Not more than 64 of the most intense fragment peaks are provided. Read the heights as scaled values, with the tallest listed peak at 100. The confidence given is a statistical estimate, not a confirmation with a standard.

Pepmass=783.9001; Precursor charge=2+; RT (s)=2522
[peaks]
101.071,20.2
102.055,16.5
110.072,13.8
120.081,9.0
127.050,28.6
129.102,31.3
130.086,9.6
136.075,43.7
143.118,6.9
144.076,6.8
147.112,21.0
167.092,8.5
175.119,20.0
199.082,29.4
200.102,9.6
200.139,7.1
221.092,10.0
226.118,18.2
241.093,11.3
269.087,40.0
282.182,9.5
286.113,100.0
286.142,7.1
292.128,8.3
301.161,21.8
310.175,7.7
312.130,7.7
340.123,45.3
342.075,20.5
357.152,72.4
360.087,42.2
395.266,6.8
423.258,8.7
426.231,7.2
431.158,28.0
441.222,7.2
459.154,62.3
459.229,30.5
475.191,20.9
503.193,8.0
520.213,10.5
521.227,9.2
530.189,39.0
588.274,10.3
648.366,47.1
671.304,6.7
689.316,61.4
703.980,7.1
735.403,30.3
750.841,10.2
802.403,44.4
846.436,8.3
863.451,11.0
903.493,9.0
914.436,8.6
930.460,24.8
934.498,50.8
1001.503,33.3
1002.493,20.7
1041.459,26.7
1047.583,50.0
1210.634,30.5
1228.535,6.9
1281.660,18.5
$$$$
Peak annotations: 147.11: y1; 310.18: y2; 423.26: y3; 648.37: y5; 735.40: y6; 863.45: y7; 934.50: y8; 1047.58: y9; 1210.63: y10; 1281.66: y11; 286.11: b2; 357.15: b3; 520.21: b4; 129.10: y1-H2O; 130.09: y1-NH3; 846.44: y7-NH3; 269.09: b2-NH3; 340.12: b3-NH3; 503.19: b4-NH3; 144.08: a1; 200.10: internal AQ; 226.12: internal PQ; 426.23: internal SPQL; 101.07: Q immonium; 136.08: Y immonium
Peptide call: [+57.0215]-NNAYLAQSPQLYK
How sure: 0.50
Close rivals: none close
Precursor neutral mass: 1565.786 Da

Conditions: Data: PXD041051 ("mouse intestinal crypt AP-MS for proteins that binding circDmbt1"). The sample was sourced from Mus musculus. Conditions of this sample: material: intestinal crypt protein extract; treatment: circDmbt1 RNA probe pull-down; extract: biotin RNA probe pull-down eluate. The proteins had been digested by trypsin. These are HCD spectra acquired on Q Exactive.